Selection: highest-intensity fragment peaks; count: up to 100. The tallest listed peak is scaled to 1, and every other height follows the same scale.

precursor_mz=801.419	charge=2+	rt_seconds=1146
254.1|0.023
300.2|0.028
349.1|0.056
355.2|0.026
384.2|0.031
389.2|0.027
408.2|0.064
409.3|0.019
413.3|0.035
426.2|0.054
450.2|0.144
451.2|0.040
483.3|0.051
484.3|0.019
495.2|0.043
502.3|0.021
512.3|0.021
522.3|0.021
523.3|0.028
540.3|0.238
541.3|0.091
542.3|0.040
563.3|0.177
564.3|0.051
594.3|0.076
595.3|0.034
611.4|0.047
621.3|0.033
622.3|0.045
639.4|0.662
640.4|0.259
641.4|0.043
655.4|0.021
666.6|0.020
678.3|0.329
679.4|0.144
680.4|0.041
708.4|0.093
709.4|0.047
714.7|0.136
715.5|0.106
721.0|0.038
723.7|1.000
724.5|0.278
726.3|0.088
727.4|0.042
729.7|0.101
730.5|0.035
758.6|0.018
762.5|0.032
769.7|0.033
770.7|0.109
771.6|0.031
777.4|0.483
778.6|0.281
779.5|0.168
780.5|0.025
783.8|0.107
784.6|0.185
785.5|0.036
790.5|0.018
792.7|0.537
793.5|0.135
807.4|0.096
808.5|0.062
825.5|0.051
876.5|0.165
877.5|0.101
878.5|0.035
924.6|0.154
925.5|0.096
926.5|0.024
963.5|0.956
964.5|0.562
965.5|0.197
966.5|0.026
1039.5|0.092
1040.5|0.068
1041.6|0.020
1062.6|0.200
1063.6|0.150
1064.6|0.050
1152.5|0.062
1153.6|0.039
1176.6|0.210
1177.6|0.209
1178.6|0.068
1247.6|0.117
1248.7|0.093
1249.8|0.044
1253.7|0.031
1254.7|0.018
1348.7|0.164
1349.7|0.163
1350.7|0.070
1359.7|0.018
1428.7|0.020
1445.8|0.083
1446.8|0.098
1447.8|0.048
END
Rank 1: [Carbamidomethyl]-VPTANVSVVDLTC[Propionamide]R
Confidence in the match: likely, 80%
Other possibilities: none
Neutral mass: 1600.823 Da
Peaks accounted for: 254.1 -> b2; 349.1 -> y2; 355.2 -> b3; 408.2 -> b4-H2O; 426.2 -> b4; 450.2 -> y3; 451.2 -> y3 13C; 512.3 -> a5; 522.3 -> b5-H2O; 523.3 -> b5-NH3; 540.3 -> b5; 541.3 -> b5 13C; 563.3 -> y4; 564.3 -> y4 13C; 611.4 -> a6; 621.3 -> b6-H2O; 622.3 -> b6-NH3; 639.4 -> b6; 640.4 -> b6 13C; 678.3 -> y5; 679.4 -> y5 13C; 708.4 -> b7-H2O; 723.7 -> y13++; 726.3 -> b7; 727.4 -> b7 13C; 777.4 -> y6; 778.6 -> y6 13C; 792.7 -> p-H2O++; 807.4 -> b8-H2O; 825.5 -> b8; 876.5 -> y7; 877.5 -> y7 13C; 924.6 -> b9; 925.5 -> b9 13C; 963.5 -> y8; 964.5 -> y8 13C; 1039.5 -> b10; 1040.5 -> b10 13C; 1062.6 -> y9; 1063.6 -> y9 13C; 1152.5 -> b11; 1153.6 -> b11 13C; 1176.6 -> y10; 1247.6 -> y11; 1248.7 -> y11 13C; 1253.7 -> b12; 1254.7 -> b12 13C; 1348.7 -> y12; 1349.7 -> y12 13C; 1428.7 -> y13-NH3; 1445.8 -> y13

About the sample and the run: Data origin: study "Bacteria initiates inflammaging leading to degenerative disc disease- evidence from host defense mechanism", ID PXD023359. Taxon: Homo sapiens. Experimental condition: clinical group: degenerated disc. Digest: trypsin. Note that the data were acquired on LTQ Orbitrap Velos with CID fragmentation. Fragment m/z values are accurate only to about 0.5.